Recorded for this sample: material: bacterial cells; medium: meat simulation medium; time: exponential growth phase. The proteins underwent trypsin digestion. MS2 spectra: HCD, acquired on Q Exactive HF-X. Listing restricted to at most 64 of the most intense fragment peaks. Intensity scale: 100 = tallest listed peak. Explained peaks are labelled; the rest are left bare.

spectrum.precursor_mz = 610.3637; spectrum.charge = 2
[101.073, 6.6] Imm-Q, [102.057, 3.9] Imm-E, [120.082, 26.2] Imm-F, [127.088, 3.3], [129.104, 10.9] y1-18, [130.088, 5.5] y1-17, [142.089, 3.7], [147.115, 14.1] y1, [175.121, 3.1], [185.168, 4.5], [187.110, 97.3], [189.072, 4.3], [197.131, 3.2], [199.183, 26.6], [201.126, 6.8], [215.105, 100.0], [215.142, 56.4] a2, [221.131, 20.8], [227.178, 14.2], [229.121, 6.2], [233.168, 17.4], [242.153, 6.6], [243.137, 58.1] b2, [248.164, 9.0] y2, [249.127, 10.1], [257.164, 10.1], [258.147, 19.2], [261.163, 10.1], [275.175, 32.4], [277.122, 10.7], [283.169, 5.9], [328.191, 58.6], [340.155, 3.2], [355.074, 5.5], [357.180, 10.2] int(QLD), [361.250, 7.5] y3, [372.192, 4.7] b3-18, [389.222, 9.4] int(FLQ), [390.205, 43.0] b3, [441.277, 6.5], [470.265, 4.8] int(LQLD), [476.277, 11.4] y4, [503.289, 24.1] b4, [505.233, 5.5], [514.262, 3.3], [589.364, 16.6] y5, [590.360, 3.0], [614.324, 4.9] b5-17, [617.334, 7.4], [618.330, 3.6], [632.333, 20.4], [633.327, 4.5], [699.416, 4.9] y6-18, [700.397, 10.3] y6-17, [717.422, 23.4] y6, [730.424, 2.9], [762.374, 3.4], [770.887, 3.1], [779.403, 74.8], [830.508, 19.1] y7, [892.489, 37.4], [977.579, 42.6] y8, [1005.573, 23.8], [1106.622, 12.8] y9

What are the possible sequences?
IEFLQLDITK
Confidence: fairly high
Probably mixed in: DVLLFELDQK, charge 2, m/z 610.34; its peaks: b2 215.105; y2 275.175; b3 328.191; b4 441.277; y5 632.333; y6 779.403; y7 892.489; y8 1005.573